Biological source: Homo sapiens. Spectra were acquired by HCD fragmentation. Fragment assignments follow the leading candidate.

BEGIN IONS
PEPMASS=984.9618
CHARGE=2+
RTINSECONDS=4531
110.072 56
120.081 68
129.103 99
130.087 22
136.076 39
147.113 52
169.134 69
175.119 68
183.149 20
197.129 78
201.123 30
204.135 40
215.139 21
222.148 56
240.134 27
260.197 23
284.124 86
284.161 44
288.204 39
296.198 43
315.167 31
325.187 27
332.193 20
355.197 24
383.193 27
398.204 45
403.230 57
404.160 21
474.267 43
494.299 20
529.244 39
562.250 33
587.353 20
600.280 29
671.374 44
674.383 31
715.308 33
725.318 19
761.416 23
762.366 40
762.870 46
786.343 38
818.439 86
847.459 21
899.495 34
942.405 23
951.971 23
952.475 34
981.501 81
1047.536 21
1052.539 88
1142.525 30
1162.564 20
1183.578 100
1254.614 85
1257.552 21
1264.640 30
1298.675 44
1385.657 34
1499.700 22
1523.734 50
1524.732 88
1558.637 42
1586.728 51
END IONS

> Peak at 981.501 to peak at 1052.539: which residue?
The difference is 71.038, which corresponds to alanine (A), residue mass 71.037.

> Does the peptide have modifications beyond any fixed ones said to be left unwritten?
No modification to report.

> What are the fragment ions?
[(147.113, "y1"), (204.135, "y2"), (332.193, "y3"), (403.230, "y4"), (474.267, "y5"), (587.353, "y6"), (674.383, "y7"), (761.416, "y8"), (818.439, "y9"), (981.501, "y10"), (1052.539, "y11"), (1183.578, "y12"), (1254.614, "y13"), (1385.657, "y14"), (1499.700, "y15"), (1586.728, "y16"), (284.124, "b3"), (383.193, "b4"), (715.308, "b7"), (786.343, "b8"), (129.103, "y1-H2O"), (130.087, "y1-NH3"), (315.167, "y3-NH3"), (355.197, "a4"), (169.134, "int. PV-CO"), (197.129, "int. PV"), (201.123, "int. SL"), (284.161, "int. PVS"), (398.204, "int. PVSN"), (404.160, "int. SNMA"), (529.244, "int. PVSNM"), (600.280, "int. PVSNMA"), (136.076, "Y immonium")]

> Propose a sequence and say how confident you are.
1. ADPVSNMAMAYGSSLAAQGK (confidence 0.99)

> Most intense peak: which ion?
The peak at m/z 1183.578 comes from y12, that is, the last 12 residues (MAYGSSLAAQGK), charge 1+.

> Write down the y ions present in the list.
y1, y2, y3, y4, y5, y6, y7, y8, y9, y10, y11, y12, y13, y14, y15 and y16.